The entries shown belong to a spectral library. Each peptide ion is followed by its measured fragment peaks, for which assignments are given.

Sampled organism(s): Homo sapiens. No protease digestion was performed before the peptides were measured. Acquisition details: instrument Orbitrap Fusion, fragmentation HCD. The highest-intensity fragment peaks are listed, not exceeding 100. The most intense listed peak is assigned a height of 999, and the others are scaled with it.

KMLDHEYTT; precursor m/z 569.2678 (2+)
84.045/93[imm E-H2O] 84.081/999[imm K-NH3] 86.097/77[imm L/I] 101.108/43[a1] 102.055/173[y1-H2O]
104.053/36[imm M] 110.072/365[imm H] 120.066/196[y1] 129.103/745 136.076/457[imm Y]
156.077/40 159.077/39 167.119/107 172.536/30 173.130/100
173.478/104 173.488/69 185.093/47 196.091/38 203.104/148[y2-H2O]
215.121/33 221.114/208[y2] 225.098/36 225.109/30 235.121/34
237.124/69 239.115/30 247.109/38 249.099/42 253.095/176
265.120/82 267.110/105 299.164/37 304.649/59[b5-NH3^2] 313.163/78[b5^2]
323.209/46 343.234/34 348.170/32 350.147/42 363.685/38
366.179/120[int LDH] 369.171/87[b6-NH3^2] 376.154/43 377.684/155[b6^2] 382.139/143[int DHE]
390.955/30 412.163/49 436.705/67 440.289/207 445.218/59
447.195/33 450.701/41[b7-NH3^2] 459.216/137[b7^2] 468.020/35 468.429/32
469.226/110 470.242/30[b4-H2O] 471.741/58 486.739/42 488.256/73[b4]
492.222/47 492.721/48 495.223/133[int LDHE] 495.743/52 497.221/57[int MLDH]
500.735/112[b8-H2O^2] 509.741/281[b8^2] 518.747/37 545.205/54[int DHEY] 545.978/33
551.258/67 560.267/187[precursor-H2O^2] 565.298/46 584.862/51 598.267/41
625.318/160[b5] 626.264/158 650.281/38[y5] 658.289/108 662.656/86
680.282/58 681.269/108 692.026/47 713.319/73 736.349/46[b6-H2O]
737.330/56[b6-NH3] 741.320/68 754.360/250[b6] 759.338/56 765.309/57[y6]
789.329/117 789.432/36 872.365/59 878.393/75[y7] 889.419/36
917.425/175[b7] 938.211/51 1009.436/110[y8] 1018.474/80[b8] 1110.445/34
Est. probability: 0.99